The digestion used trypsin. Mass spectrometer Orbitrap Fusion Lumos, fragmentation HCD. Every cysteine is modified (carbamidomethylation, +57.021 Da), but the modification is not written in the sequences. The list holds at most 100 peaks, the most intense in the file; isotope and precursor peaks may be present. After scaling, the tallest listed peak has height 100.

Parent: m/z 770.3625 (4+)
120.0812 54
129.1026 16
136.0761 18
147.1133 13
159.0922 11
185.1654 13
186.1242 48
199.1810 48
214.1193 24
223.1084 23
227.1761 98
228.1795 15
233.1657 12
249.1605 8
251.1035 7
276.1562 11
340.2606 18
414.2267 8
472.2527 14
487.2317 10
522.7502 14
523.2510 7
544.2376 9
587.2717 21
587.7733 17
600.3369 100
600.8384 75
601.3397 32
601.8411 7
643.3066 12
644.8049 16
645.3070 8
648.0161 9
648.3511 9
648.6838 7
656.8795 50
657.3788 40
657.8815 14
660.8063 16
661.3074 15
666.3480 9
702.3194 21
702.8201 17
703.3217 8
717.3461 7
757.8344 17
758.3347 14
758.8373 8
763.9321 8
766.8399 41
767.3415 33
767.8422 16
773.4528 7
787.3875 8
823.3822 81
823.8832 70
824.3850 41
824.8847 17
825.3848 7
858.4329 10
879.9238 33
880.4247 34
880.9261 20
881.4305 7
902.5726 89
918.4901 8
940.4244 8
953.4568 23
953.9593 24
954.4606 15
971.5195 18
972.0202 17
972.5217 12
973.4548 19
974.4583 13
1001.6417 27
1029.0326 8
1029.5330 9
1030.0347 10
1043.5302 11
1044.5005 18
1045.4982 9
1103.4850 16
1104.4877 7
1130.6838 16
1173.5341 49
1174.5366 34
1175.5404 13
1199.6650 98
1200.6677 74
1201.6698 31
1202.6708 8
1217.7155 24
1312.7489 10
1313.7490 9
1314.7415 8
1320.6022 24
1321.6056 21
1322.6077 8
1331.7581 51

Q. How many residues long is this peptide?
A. It has 26 residues.

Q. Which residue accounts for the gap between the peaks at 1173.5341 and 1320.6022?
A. The gap amounts to 147.0681; the matching residue is phenylalanine (F) at residue mass 147.0684.

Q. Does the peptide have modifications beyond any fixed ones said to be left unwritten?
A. No, none to report.

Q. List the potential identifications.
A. AWRPEFADAEFILEDGKYNCGYAVEK (confident, 99%)

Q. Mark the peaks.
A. 120.08 Imm-F, 129.10 y1-H2O+, 136.08 Imm-Y, 147.11 y1+, 159.09 Imm-W, 276.16 y2+, 414.23 b3+, 487.23 b8++, 522.75 b9++, 523.25 b9++ isotope, 587.27 b10++, 587.77 b10++ isotope, 644.80 y11++, 645.31 y11++ isotope, 660.81 b11++, 661.31 b11++ isotope, 666.35 y6+, 702.32 y12++, 702.82 y12++ isotope, 703.32 y12++ 2nd isotope, 717.35 b12++, 757.83 y13-H2O++, 758.33 y13-H2O++ isotope, 758.84 y13-H2O++ 2nd isotope, 766.84 y13++, 767.34 y13++ isotope, 767.84 y13++ 2nd isotope, 787.39 b6+, 823.38 y14++, 823.88 y14++ isotope, 824.39 y14++ 2nd isotope, 824.88 y14++ 3rd isotope, 858.43 b7+, 879.92 y15++, 880.42 y15++ isotope, 880.93 y15++ 2nd isotope, 881.43 y15++ 3rd isotope, 940.42 y8+, 953.46 y16++, 953.96 y16++ isotope, 954.46 y16++ 2nd isotope, 973.45 b8+, 974.46 b8+ isotope, 1044.50 b9+, 1045.50 b9+ isotope, 1103.49 y9+, 1104.49 y9+ isotope, 1173.53 b10+, 1174.54 b10+ isotope, 1175.54 b10+ 2nd isotope, 1320.60 b11+, 1321.61 b11+ isotope, 1322.61 b11+ 2nd isotope
Apparently also in the isolation window: IIIPSEIQSVAGLAK, 2+, precursor 769.96. Ions: 227.18 b2+, 340.26 b3+, 773.45 y8+, 1199.67 y12+, 1312.75 y13+